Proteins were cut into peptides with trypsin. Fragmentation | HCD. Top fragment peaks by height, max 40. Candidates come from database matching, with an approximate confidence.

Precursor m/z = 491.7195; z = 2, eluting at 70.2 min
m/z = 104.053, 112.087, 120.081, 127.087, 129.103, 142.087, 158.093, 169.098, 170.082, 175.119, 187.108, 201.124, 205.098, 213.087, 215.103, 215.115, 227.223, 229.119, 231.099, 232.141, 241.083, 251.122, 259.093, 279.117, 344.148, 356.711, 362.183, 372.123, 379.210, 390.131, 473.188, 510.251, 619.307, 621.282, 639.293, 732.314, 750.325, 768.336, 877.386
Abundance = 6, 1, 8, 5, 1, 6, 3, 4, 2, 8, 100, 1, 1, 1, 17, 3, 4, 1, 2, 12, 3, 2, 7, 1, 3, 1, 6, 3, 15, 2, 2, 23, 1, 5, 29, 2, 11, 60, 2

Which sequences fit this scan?
DVEEMFGR
Estimated confidence: 0.99

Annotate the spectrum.
104.053 -> imm M | 112.087 -> imm R-NH3 | 120.081 -> imm F | 158.093 -> y1-NH3 | 175.119 -> y1 | 187.108 -> a2 | 201.124 -> int. VE-CO | 205.098 -> int. FG | 215.103 -> b2 | 215.115 -> y2-NH3 | 229.119 -> int. VE | 231.099 -> int. EE-CO | 232.141 -> y2 | 241.083 -> int. EE-H2O | 251.122 -> int. MF-CO | 259.093 -> int. EE | 279.117 -> int. MF | 344.148 -> b3 | 362.183 -> y3-NH3 | 372.123 -> int. EEM-H2O | 379.210 -> y3 | 390.131 -> int. EEM | 473.188 -> b4 | 510.251 -> y4 | 621.282 -> y5-H2O | 639.293 -> y5 | 750.325 -> y6-H2O | 768.336 -> y6